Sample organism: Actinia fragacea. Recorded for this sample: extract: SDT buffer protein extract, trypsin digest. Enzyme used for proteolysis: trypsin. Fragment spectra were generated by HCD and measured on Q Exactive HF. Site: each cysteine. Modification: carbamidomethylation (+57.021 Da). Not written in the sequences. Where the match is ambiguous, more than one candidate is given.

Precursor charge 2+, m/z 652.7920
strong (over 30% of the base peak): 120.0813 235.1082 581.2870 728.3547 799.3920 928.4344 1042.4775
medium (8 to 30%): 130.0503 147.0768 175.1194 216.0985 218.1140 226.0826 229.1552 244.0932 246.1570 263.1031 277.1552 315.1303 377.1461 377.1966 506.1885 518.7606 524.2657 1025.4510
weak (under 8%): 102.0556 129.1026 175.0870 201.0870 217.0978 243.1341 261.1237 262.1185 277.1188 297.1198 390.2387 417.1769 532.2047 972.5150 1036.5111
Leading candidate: DFNEAFGFMAR
Estimated confidence: very strong, 99%
Observed mass: 1303.569 Da; Stretches of unproven order: D1-F2
Fragment annotation: {"y1 +R": 175.12, "y2 +A": 246.16, "y3 +M": 377.20, "y4 +F": 524.27, "y5 +G": 581.29, "y6 +F": 728.35, "y7 +A": 799.39, "y8 +E": 928.43, "y9 +N": 1042.48, "b2 +DF": 263.10, "b3 +N": 377.15, "b4 +E": 506.19, "y9-NH3": 1025.45, "a2": 235.11, "int(EA)": 201.09, "int(NE-CO)": 216.10, "int(NE-H2O)": 226.08, "int(NE)": 244.09, "int(FN)": 262.12, "int(NEA-H2O)": 297.12, "int(NEA)": 315.13, "immonium E": 102.06, "immonium F": 120.08}